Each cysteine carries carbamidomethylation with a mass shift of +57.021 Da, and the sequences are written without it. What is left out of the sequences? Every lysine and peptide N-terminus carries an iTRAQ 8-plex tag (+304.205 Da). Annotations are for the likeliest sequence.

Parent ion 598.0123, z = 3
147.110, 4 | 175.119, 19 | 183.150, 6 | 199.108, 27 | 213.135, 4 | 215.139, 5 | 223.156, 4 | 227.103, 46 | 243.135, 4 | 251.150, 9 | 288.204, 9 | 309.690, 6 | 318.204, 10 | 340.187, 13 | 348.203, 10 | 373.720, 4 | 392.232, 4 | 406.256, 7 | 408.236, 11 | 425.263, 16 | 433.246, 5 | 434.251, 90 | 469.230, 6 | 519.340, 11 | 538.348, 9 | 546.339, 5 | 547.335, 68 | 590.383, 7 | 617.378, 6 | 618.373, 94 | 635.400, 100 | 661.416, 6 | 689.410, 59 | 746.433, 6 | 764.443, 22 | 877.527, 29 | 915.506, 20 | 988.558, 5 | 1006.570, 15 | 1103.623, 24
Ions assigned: 175.119 -> y1 | 199.108 -> int. PE-CO | 213.135 -> y3++ | 215.139 -> int. EL-CO | 223.156 -> int. LH-CO | 227.103 -> int. PE | 243.135 -> int. EL | 251.150 -> int. LH | 288.204 -> y2 | 309.690 -> y5-NH3++ | 318.204 -> y5++ | 340.187 -> int. PEL | 348.203 -> int. PLH | 373.720 -> y6-H2O++ | 408.236 -> y3-NH3 | 425.263 -> y3 | 469.230 -> int. PELE | 519.340 -> a2 | 538.348 -> y4 | 547.335 -> b2 | 590.383 -> a3 | 618.373 -> b3 | 635.400 -> y5 | 661.416 -> a4 | 689.410 -> b4 | 746.433 -> y6-H2O | 764.443 -> y6 | 877.527 -> y7 | 915.506 -> b6 | 988.558 -> y8-H2O | 1006.570 -> y8 | 1103.623 -> y9
Top hit: EIAAPELEPLHLR, near certain
Modified residues: only the fixed ones
Elemental formula: C74[13C]7H134N21[15N]O23
Theoretical neutral mass: 1791.0197 Da
Explained intensity: 84%
Backbone bonds with an ion: 11 of 12
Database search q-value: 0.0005
Residues the ladder does not order: E1-I2

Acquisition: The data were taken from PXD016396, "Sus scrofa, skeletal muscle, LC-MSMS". Organism of origin: Sus scrofa domesticus. The sample: run type: fraction series; strain: Duroc x Landrace x Large White crossbred; material: longissimus dorsi skeletal muscle; multiplexed diets: control (1.31% lysine), lysine deficiency (0.83% lysine), lysine rescue, pooled reference; fraction: 14. Protease: trypsin. Mass spectrometer: Orbitrap Fusion. Fragmentation method: HCD.